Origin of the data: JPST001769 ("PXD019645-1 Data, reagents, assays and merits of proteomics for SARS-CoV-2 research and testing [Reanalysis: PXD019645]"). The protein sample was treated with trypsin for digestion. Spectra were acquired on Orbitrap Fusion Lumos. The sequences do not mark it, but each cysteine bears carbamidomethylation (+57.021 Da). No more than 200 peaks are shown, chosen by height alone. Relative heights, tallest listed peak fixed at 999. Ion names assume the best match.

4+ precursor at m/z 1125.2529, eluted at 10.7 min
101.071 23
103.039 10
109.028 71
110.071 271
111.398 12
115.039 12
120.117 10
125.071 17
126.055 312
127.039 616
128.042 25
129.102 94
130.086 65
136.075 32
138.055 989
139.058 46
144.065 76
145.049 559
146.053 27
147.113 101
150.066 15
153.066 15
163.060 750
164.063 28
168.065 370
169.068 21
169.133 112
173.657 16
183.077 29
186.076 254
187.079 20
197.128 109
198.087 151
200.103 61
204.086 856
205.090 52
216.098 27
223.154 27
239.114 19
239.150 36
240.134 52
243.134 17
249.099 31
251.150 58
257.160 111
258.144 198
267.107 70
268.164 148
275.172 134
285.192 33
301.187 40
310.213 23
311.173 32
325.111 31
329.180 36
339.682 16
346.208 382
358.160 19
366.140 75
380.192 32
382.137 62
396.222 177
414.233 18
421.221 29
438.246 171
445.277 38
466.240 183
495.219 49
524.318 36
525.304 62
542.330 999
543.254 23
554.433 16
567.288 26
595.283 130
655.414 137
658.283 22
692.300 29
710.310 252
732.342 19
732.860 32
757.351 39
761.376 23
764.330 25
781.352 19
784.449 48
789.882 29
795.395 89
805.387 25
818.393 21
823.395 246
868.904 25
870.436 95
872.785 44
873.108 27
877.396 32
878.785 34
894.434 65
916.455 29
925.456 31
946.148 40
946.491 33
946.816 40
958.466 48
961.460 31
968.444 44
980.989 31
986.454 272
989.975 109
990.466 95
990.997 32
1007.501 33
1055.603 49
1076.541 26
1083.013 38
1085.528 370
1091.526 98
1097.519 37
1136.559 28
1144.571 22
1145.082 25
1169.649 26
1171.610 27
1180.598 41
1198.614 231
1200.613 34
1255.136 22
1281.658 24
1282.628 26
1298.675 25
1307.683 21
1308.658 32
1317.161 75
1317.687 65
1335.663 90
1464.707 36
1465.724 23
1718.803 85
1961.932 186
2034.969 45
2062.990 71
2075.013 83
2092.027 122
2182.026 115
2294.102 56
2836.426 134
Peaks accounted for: -
ID: no peptide assigned
Neutral mass: 4496.982 Da